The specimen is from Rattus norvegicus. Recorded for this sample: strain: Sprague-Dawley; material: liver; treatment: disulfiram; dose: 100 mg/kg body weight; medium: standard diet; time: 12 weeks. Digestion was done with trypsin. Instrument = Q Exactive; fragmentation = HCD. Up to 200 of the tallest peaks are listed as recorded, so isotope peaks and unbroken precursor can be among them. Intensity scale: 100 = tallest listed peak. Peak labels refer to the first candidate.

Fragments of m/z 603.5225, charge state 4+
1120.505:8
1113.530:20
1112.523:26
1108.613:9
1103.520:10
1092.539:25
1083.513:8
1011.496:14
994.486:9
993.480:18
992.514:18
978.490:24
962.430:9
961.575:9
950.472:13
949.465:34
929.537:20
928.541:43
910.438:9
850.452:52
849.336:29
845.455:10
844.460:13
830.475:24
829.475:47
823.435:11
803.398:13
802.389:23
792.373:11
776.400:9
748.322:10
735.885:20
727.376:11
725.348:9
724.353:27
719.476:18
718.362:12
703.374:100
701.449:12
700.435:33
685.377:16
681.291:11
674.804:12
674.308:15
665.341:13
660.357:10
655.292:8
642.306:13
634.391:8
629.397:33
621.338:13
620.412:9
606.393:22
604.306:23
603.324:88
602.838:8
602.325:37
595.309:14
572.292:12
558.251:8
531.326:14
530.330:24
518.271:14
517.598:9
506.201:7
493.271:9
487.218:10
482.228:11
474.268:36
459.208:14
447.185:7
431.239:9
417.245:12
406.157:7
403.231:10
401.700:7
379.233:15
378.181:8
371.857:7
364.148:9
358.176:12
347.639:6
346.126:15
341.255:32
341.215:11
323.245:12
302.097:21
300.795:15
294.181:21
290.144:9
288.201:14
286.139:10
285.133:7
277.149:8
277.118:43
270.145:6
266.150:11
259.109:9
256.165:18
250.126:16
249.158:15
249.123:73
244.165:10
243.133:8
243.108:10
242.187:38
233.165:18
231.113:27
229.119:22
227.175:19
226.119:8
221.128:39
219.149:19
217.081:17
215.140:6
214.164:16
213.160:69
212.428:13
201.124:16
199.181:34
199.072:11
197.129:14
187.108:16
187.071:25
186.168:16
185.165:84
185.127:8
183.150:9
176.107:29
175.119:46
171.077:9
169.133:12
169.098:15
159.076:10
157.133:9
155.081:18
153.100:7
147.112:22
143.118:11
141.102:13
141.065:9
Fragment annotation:
147.112: y1 +K
294.181: y2 +F
431.239: y3 +H
518.271: y4 +S
665.341: y5 +F
802.389: y6 +H
401.700: y6++
949.465: y7 +F
1112.523: y8 +Y
792.373: y13++
249.123: b2 +FT
231.113: b2-H2O
378.181: b3-H2O
681.291: b6-H2O
221.128: a2
250.126: b2 isotope
803.398: y6 isotope
950.472: y7 isotope
1113.530: y8 isotope
Top candidate: FTFTDSEADADVYFHFSHFK
Confidence: almost certain
Mods: none; Chemical formula: C114H147N25O34; Monoisotopic mass: 2410.0542 Da; Error: +2.8 ppm; Bond coverage: 10 of 19; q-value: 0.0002; Taxon: Rattus norvegicus; Observed mass: 2410.061 Da; Order taken from the database: F1-T2, F3-E7, A8-V12
Probably co-isolated: LKVPPAINQFTQALDR (3+), giving y1 175.119, b2 242.187, y2 290.144, b3 341.255, y3 403.231, y4 474.268, y5 602.325, b6 606.393, y6 703.374, b7 719.476, b9 961.575, y9 1092.539